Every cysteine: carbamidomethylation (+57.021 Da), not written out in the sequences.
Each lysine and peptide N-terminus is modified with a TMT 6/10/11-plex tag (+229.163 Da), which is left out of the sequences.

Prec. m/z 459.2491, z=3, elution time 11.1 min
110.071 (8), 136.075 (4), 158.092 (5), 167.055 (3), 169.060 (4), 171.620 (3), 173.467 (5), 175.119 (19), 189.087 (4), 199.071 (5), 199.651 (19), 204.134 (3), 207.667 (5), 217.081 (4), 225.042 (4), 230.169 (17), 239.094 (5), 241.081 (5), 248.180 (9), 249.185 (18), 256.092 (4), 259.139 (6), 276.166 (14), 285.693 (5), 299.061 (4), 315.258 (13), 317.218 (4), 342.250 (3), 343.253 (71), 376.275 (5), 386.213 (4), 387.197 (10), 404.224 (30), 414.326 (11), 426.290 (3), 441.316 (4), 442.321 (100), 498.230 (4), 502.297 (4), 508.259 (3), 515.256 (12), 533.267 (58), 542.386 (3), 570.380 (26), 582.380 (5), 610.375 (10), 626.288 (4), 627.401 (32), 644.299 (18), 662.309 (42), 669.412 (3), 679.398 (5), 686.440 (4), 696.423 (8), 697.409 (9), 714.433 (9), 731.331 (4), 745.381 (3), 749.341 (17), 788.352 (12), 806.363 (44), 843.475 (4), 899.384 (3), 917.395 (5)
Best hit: LVQGSEEQTR
Estimated probability: 0.99
Modifications: only the fixed ones; Chemical formula: C54[13C]4H99N16[15N]O21; Calculated mass: 1374.7306 Da; Matched intensity: 80%; Cleavages seen: 9 of 9; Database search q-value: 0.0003; Protein match: YAG7-like dimerisation domain-containing protein (CTHT_0006480, G0RYF2); Organism: Chaetomium thermophilum
Ions assigned:
175.12: y1 +R
276.17: y2 +T
404.22: y3 +Q
533.27: y4 +E
662.31: y5 +E
749.34: y6 +S
806.36: y7 +G
343.25: b1 +L
442.32: b2 +V
570.38: b3 +Q
627.40: b4 +G
714.43: b5 +S
843.48: b6 +E
158.09: y1-NH3
259.14: y2-NH3
386.21: y3-H2O
387.20: y3-NH3
515.26: y4-H2O
644.30: y5-H2O
731.33: y6-H2O
788.35: y7-H2O
917.40: y8-NH3
610.38: b4-NH3
696.42: b5-H2O
697.41: b5-NH3
315.26: a1
414.33: a2
542.39: a3
686.44: a5
189.09: int SE-CO
199.07: int SE-H2O
217.08: int SE
230.17: intact tag

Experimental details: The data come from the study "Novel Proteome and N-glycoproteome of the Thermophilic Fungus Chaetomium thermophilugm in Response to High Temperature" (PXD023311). The sample is from Thermochaetoides thermophila. Conditions of this sample: strain: CGMCC 3.17990; material: mycelium; medium: CCM medium; time: 3 days growth; temperature: 30, 50 and 55 °C mixed in one TMT set; fraction: 6. The protein sample was treated with trypsin for digestion. For these measurements the instrument was Q Exactive Plus and fragmentation was done by HCD.